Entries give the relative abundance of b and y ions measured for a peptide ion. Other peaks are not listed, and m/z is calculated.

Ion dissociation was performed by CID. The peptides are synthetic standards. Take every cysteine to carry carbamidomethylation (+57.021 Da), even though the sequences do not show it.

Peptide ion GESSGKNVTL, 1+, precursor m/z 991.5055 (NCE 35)
[361.135,0.01] = b4+
[418.157,0.04] = b5+
[546.252,0.21] = b6+
[574.356,0.07] = y5+
[631.377,0.08] = y6+
[660.295,0.21] = b7+
[718.409,0.07] = y7+
[759.363,1.00] = b8+
[805.441,0.28] = y8+
[860.411,0.50] = b9+
[934.484,0.01] = y9+

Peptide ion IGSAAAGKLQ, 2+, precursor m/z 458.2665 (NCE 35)
[147.076,0.05] = y1+
[171.113,0.05] = b2+
[258.145,0.06] = b3+
[260.160,0.07] = y2+
[294.179,0.03] = y6++
[328.690,0.01] = b8++
[329.182,0.12] = b4+
[373.214,0.11] = y8++
[385.232,0.01] = b9++
[388.255,0.06] = y3+
[400.219,0.29] = b5+
[445.277,0.92] = y4+
[471.256,0.22] = b6+
[516.314,1.00] = y5+
[528.278,0.03] = b7+
[587.351,0.68] = y6+
[656.373,0.06] = b8+
[658.388,0.14] = y7+
[745.420,0.13] = y8+
[769.457,0.19] = b9+
[802.442,0.09] = y9+

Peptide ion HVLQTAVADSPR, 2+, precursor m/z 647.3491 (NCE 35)
[237.135,0.29] = b2+
[272.172,0.02] = y2+
[350.219,0.05] = b3+
[359.204,0.30] = y3+
[375.219,0.01] = b7++
[468.251,0.01] = b9++
[472.743,0.01] = y9++
[474.231,0.05] = y4+
[478.277,0.08] = b4+
[511.767,0.01] = b10++
[529.285,0.01] = y10++
[545.268,0.14] = y5+
[560.293,0.01] = b11++
[579.325,0.05] = b5+
[644.336,0.01] = y6+
[650.362,0.01] = b6+
[715.373,0.15] = y7+
[749.430,0.10] = b7+
[816.421,0.22] = y8+
[820.468,0.04] = b8+
[935.495,0.23] = b9+
[944.480,0.24] = y9+
[1022.527,0.03] = b10+
[1057.564,1.00] = y10+
[1119.579,0.01] = b11+
[1156.632,0.09] = y11+

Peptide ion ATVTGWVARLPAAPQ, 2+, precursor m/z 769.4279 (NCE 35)
[244.129,0.34] = y2+
[315.166,0.07] = y3+
[373.208,0.01] = b4+
[386.203,0.01] = y4+
[412.243,0.01] = y8++
[430.230,0.01] = b5+
[483.256,0.58] = y5+
[528.303,0.01] = b10++
[554.817,0.01] = y10++
[576.830,0.01] = b11++
[583.327,0.01] = y11++
[596.340,0.32] = y6+
[612.348,0.01] = b12++
[616.309,0.03] = b6+
[633.851,0.03] = y12++
[647.867,0.13] = b13++
[683.385,0.01] = y13++
[696.393,0.07] = b14++
[715.377,0.04] = b7+
[752.441,0.13] = y7+
[786.414,0.01] = b8+
[823.478,0.18] = y8+
[922.547,0.11] = y9+
[942.516,0.34] = b9+
[1055.600,1.00] = b10+
[1108.626,0.04] = y10+
[1152.652,0.01] = b11+
[1165.648,0.03] = y11+
[1223.690,0.13] = b12+
[1266.695,0.01] = y12+
[1294.727,1.00] = b13+
[1391.779,0.01] = b14+

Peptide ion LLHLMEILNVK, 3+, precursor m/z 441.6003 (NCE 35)
[147.113,0.01] = y1+
[180.616,0.01] = y3++
[227.175,0.02] = b2+
[237.158,0.06] = y4++
[239.163,0.01] = b4++
[246.181,0.06] = y2+
[293.700,0.20] = y5++
[304.683,0.08] = b5++
[358.221,0.01] = y6++
[360.224,0.26] = y3+
[364.234,0.05] = b3+
[369.204,0.37] = b6++
[423.741,0.03] = y7++
[425.746,0.35] = b7++
[473.308,1.00] = y4+
[477.318,0.03] = b4+
[482.288,0.04] = b8++
[548.813,0.15] = y9++
[586.392,0.44] = y5+
[605.355,0.23] = y10++
[608.359,0.11] = b5+
[715.435,0.24] = y6+
[737.401,0.45] = b6+
[846.475,0.01] = y7+
[850.486,0.10] = b7+
[959.559,0.01] = y8+
[963.570,0.01] = b8+
[1077.613,0.01] = b9+

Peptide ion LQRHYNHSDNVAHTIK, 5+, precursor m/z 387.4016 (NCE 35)
[147.113,0.18] = y1+
[166.773,0.01] = y4+++
[181.126,0.05] = y3++
[190.452,0.01] = y5+++
[199.629,0.02] = b3++
[233.463,0.01] = b5+++
[242.150,0.06] = b2+
[249.655,0.20] = y4++
[260.197,0.08] = y2+
[261.489,0.03] = y7+++
[268.159,0.28] = b4++
[285.174,0.19] = y5++
[299.831,0.03] = y8+++
[317.163,0.72] = b7+++
[328.842,0.61] = y9+++
[334.708,0.19] = y6++
[346.174,0.40] = b8+++
[349.690,0.05] = b5++
[361.245,0.59] = y3+
[374.528,0.30] = y10+++
[391.730,0.13] = y7++
[398.251,0.16] = b3+
[406.712,0.24] = b6++
[412.542,0.07] = y11+++
[422.531,0.67] = b10+++
[449.243,0.42] = y8++
[466.897,0.32] = y12+++
[475.241,1.00] = b7++
[479.232,0.03] = b12+++
[492.759,0.35] = y9++
[498.303,0.32] = y4+
[512.583,0.04] = y13+++
[518.757,0.05] = b8++
[524.919,0.18] = b13+++
[535.310,0.06] = b4+
[558.601,0.20] = b14+++
[561.289,0.05] = y10++
[564.617,0.05] = y14+++
[569.341,0.31] = y5+
[576.271,0.09] = b9++
[596.296,0.01] = b15+++
[618.310,0.05] = y11++
[633.292,0.64] = b10++
[668.409,0.06] = y6+
[682.826,0.35] = b11++
[698.373,0.01] = b5+
[699.842,0.03] = y12++
[718.345,0.14] = b12++
[782.452,0.01] = y7+
[786.874,0.02] = b13++
[812.416,0.04] = b6+
[949.475,0.01] = b7+
[984.511,0.01] = y9+

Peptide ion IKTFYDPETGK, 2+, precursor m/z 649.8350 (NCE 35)
[204.134,0.01] = y2+
[242.186,0.20] = b2+
[305.182,0.07] = y3+
[327.186,0.01] = b5++
[343.234,0.06] = b3+
[384.700,0.01] = b6++
[405.187,0.04] = y7++
[433.226,0.01] = b7++
[434.225,0.01] = y4+
[490.302,0.04] = b4+
[529.245,0.01] = y9++
[531.277,0.87] = y5+
[593.293,0.19] = y10++
[768.393,0.52] = b6+
[809.368,0.21] = y7+
[865.445,0.01] = b7+
[956.436,0.28] = y8+
[994.488,0.06] = b8+
[1057.484,1.00] = y9+
[1095.536,0.02] = b9+
[1152.557,0.01] = b10+
[1185.579,0.01] = y10+

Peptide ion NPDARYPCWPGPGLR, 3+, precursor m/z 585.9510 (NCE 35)
[173.116,0.07] = y3++
[175.119,0.05] = y1+
[212.103,0.05] = b2+
[250.153,0.02] = y5++
[288.203,0.04] = y2+
[298.679,0.32] = y6++
[327.130,0.04] = b3+
[345.224,0.03] = y3+
[359.169,0.04] = b6++
[391.719,0.09] = y7++
[398.167,0.05] = b4+
[407.696,0.02] = b7++
[442.277,0.14] = y4+
[471.734,0.09] = y8++
[487.711,0.14] = b8++
[499.299,0.24] = y5+
[520.261,0.12] = y9++
[554.268,0.18] = b5+
[580.751,0.03] = b9++
[596.352,1.00] = y6+
[601.792,0.07] = y10++
[629.277,0.05] = b10++
[657.788,0.02] = b11++
[679.843,0.06] = y11++
[706.314,0.03] = b12++
[715.362,0.55] = y12++
[717.331,0.04] = b6+
[734.825,0.03] = b13++
[772.875,0.29] = y13++
[782.431,0.12] = y7+
[791.367,0.11] = b14++
[814.384,0.05] = b7+
[821.401,0.12] = y14++
[942.461,0.06] = y8+
[974.415,0.06] = b8+
[1039.514,0.01] = y9+
[1160.494,0.08] = b9+
[1202.578,0.01] = y10+
[1314.568,0.01] = b11+

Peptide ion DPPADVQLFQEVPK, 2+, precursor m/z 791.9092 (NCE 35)
[244.166,0.16] = y2+
[310.140,0.04] = b3+
[343.234,0.09] = y3+
[381.177,0.11] = b4+
[472.277,0.08] = y4+
[496.204,0.10] = b5+
[544.311,0.01] = y9++
[595.272,0.31] = b6+
[600.335,0.18] = y5+
[685.869,1.00] = y12++
[723.331,0.16] = b7+
[734.396,0.72] = y13++
[747.404,0.35] = y6+
[836.415,0.29] = b8+
[860.488,0.27] = y7+
[983.483,0.21] = b9+
[988.546,0.51] = y8+
[1087.615,0.24] = y9+
[1111.542,0.12] = b10+
[1202.642,0.22] = y10+
[1240.584,0.16] = b11+
[1273.679,0.10] = y11+
[1339.653,0.68] = b12+
[1370.731,0.41] = y12+
[1436.706,0.01] = b13+

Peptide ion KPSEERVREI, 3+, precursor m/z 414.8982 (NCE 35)
[132.102,0.01] = y1+
[157.097,0.01] = b3++
[209.126,0.01] = y3++
[226.155,0.01] = b2+
[258.661,0.01] = y4++
[261.145,0.01] = y2+
[286.140,0.01] = b5++
[313.187,0.01] = b3+
[336.711,0.03] = y5++
[364.190,0.01] = b6++
[401.233,0.23] = y6++
[417.246,0.01] = y3+
[442.230,0.03] = b4+
[465.754,0.01] = y7++
[509.270,0.07] = y8++
[516.314,0.01] = y4+
[557.796,1.00] = y9++
[672.415,0.01] = y5+
[727.373,0.01] = b6+
[801.458,0.01] = y6+
[826.442,0.01] = b7+

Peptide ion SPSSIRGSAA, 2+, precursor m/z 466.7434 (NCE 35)
[161.092,0.09] = y2+
[185.092,0.34] = b2+
[231.127,0.01] = y5++
[248.124,0.02] = y3+
[272.124,0.10] = b3+
[305.146,0.07] = y4+
[314.674,0.03] = b6++
[331.185,0.02] = y7++
[343.185,0.02] = b7++
[359.156,0.08] = b4+
[374.701,0.38] = y8++
[386.701,0.14] = b8++
[422.220,1.00] = b9++
[423.227,0.87] = y9++
[461.247,0.21] = y5+
[472.240,0.01] = b5+
[574.331,0.29] = y6+
[628.341,0.17] = b6+
[661.363,0.36] = y7+
[685.363,0.02] = b7+
[748.395,0.72] = y8+
[772.395,0.17] = b8+
[843.432,0.06] = b9+
[845.448,0.03] = y9+

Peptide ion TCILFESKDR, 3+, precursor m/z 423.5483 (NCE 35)
[175.119,0.02] = y1+
[253.140,0.16] = y4++
[262.086,0.21] = b2+
[290.146,0.02] = y2+
[317.661,0.01] = y5++
[375.170,0.04] = b3+
[391.196,0.10] = y6++
[447.738,0.22] = y7++
[490.250,0.01] = b8++
[504.280,1.00] = y8++
[505.273,0.52] = y4+
[547.763,0.01] = b9++
[584.295,0.26] = y9++
[634.315,0.02] = y5+
[635.322,0.02] = b5+
[764.365,0.02] = b6+
[781.384,0.03] = y6+
[851.397,0.01] = b7+
[894.468,0.01] = y7+

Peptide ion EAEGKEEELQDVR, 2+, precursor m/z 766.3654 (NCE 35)
[274.187,1.00] = y2+
[322.648,0.01] = b6++
[330.130,0.02] = b3+
[380.203,0.01] = y6++
[387.151,0.01] = b4+
[387.169,0.01] = b7++
[389.214,0.09] = y3+
[451.691,0.01] = b8++
[508.233,0.01] = b9++
[509.246,0.01] = y8++
[515.246,0.05] = b5+
[517.273,0.17] = y4+
[572.262,0.01] = b10++
[573.293,0.10] = y9++
[601.804,0.54] = y10++
[630.357,0.33] = y5+
[644.289,0.08] = b6+
[666.326,0.27] = y11++
[679.310,0.01] = b12++
[701.844,0.33] = y12++
[759.400,0.21] = y6+
[773.331,0.01] = b7+
[888.442,0.46] = y7+
[902.374,0.08] = b8+
[1015.458,0.08] = b9+
[1017.485,0.81] = y8+
[1143.516,0.07] = b10+
[1145.580,0.06] = y9+
[1202.601,0.14] = y10+
[1258.543,0.85] = b11+
[1331.644,0.01] = y11+
[1357.612,0.06] = b12+

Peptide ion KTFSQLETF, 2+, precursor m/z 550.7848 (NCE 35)
[166.086,0.24] = y1+
[230.150,0.04] = b2+
[267.134,0.67] = y2+
[296.658,0.01] = b5++
[353.200,0.01] = b6++
[377.218,0.08] = b3+
[396.177,0.14] = y3+
[417.721,0.05] = b7++
[464.250,0.08] = b4+
[468.245,0.38] = b8++
[509.261,0.20] = y4+
[592.309,0.26] = b5+
[637.319,0.05] = y5+
[705.393,0.38] = b6+
[724.351,0.11] = y6+
[834.436,1.00] = b7+
[871.420,0.05] = y7+
[935.483,0.77] = b8+
[972.467,0.03] = y8+